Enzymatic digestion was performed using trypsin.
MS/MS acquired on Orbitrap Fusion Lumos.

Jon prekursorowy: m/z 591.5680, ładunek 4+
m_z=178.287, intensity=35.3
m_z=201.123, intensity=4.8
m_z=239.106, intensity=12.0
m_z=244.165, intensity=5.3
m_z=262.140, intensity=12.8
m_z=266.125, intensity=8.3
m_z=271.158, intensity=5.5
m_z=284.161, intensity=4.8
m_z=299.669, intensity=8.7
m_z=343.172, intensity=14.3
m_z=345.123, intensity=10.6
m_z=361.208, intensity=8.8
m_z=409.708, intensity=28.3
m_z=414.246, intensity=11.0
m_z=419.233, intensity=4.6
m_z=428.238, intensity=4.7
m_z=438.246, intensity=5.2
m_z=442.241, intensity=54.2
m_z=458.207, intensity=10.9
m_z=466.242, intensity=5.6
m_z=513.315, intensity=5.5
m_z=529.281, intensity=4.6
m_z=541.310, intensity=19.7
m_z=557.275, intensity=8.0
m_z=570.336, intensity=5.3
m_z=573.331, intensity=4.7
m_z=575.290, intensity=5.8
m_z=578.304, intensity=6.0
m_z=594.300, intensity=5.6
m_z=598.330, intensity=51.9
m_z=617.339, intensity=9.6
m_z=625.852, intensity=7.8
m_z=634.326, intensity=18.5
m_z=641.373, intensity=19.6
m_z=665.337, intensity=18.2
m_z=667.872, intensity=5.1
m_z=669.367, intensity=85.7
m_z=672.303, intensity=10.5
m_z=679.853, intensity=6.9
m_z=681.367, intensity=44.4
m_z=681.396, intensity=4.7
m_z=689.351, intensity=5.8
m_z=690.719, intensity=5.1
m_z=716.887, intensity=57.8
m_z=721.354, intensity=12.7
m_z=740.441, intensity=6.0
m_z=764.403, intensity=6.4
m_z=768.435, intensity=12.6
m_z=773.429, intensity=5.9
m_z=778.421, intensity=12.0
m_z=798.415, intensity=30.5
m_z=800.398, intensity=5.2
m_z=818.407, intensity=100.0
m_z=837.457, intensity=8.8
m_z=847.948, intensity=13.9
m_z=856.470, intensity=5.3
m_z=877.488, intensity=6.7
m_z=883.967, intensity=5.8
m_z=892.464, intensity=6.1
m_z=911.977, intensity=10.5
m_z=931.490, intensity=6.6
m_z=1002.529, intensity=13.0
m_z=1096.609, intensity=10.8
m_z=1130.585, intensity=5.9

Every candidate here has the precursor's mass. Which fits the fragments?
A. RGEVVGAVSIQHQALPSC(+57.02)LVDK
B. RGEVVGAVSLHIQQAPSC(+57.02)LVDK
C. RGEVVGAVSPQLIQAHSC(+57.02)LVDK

Best fit: A
Number of matched b and y ions: 26 for A, 19 for B and 16 for C.

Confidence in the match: 99%
Fragment ions:
- y2, 262.140
- y3, 361.208
- y5, 634.326
- y6, 721.354
- y7, 818.407
- y7++, 409.708
- y8, 931.490
- y9, 1002.529
- y10, 1130.585
- y14++, 798.415
- y15++, 847.948
- y17++, 911.977
- b3, 343.172
- b4, 442.241
- b5, 541.310
- b5++, 271.158
- b6, 598.330
- b6++, 299.669
- b7, 669.367
- b8, 768.435
- b9++, 428.238
- b11, 1096.609
- b12++, 617.339
- b13++, 681.367
- b14++, 716.887
- b15++, 773.429
- y7-H2O, 800.398
- y12-H2O++, 689.351
- b9-H2O, 837.457
- b9-H2O++, 419.233
- b17-H2O++, 856.470
- a4, 414.246
- a5, 513.315
- a6, 570.336
- a7, 641.373
- a8, 740.441
- int(SI), 201.123
- int(QH), 266.125
- int(PSC(+57.02)), 345.123
- int(LPSC(+57.02)), 458.207
- int(SIQH), 466.242
- int(PSC(+57.02)LV), 557.275
- int(PSC(+57.02)LVD), 672.303